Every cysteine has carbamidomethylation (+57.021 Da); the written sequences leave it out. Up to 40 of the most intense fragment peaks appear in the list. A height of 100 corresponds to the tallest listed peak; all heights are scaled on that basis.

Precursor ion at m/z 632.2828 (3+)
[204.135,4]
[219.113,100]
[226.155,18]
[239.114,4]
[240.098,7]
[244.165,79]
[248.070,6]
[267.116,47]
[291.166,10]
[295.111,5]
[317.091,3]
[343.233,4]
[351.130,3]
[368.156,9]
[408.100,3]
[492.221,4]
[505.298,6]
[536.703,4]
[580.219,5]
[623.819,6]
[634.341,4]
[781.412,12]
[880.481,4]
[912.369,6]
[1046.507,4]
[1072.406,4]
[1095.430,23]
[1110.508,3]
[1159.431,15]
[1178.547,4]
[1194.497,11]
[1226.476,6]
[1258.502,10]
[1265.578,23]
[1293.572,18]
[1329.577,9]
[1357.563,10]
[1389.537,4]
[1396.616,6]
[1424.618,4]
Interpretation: YMSCCLM[Oxidation]YRGDVVPK (prob. 60%)
Measured neutral mass: 1893.827 Da
Assigned peaks: 226.16 y2-H2O, 244.17 y2, 267.12 a2, 295.11 b2, 343.23 y3, 408.10 int SCC, 492.22 int YRGD, 1389.54 b11-CH4SO
Likely co-fragmented peptide: QQQVFETLSGK (2+, m/z 632.83): 204.14 y2, 291.17 y3, 505.30 y5, 634.34 y6, 781.41 y7, 880.48 y8

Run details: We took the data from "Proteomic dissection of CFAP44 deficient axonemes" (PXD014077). Organism: Leishmania mexicana MHOM/GT/2001/U1103. The sample: strain: MHOM/GT/2001/U1103 Cas9 T7; material: flagellar skeletons (axonemes) of promastigotes; genotype: parental (Cas9 T7); extract: detergent- and salt-insoluble flagellar skeleton fraction. The digestion used trypsin. Recorded with HCD fragmentation (instrument: Q Exactive).